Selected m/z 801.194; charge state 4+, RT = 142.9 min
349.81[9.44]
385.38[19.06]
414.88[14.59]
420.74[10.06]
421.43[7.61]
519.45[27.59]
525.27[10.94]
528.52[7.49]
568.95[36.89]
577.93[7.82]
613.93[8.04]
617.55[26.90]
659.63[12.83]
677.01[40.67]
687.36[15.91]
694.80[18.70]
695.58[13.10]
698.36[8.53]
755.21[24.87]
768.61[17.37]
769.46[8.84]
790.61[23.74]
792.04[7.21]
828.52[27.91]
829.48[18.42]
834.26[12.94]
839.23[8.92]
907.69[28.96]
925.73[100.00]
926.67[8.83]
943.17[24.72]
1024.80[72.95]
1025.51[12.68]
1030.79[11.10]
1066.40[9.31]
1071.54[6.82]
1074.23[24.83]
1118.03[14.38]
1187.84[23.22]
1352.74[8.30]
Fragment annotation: 828.52 y8, 414.88 y8++, 1071.54 y11, 1352.74 y14, 677.01 y14++, 755.21 y15++, 790.61 y16++, 834.26 y17++, 907.69 y18++, 943.17 y19++, 1024.80 y20++, 1074.23 y21++, 1118.03 y22++, 698.36 b6, 349.81 b6++, 385.38 b7++, 577.93 b11++, 768.61 b14++, 925.73 b17++, 1030.79 b19++, 1066.40 b20++, 1187.84 b23++, 829.48 y8 M+1
Candidates, best first: {"[TMT6plex]-LAAAAAAAQSVYAFSARPLAGGEPVSLGSLR": 0.90}
Molecular formula: C140[13C]4H234N39[15N]O42; Calculated mass: 3200.7509 Da; Bond coverage: 14 of 30; Species: Homo sapiens; Observed mass: 3200.747 Da; Order not fixed by the main ion series: L1-A6, A8-Q9, P18-L19, G21-E23, P24-R31

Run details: The sample was obtained from Homo sapiens. Sample conditions: fraction: 17. Proteins were subjected to digestion with trypsin. Measured on Orbitrap Fusion Lumos (CID). Fragment masses are of low resolution, good to about 0.5 m/z.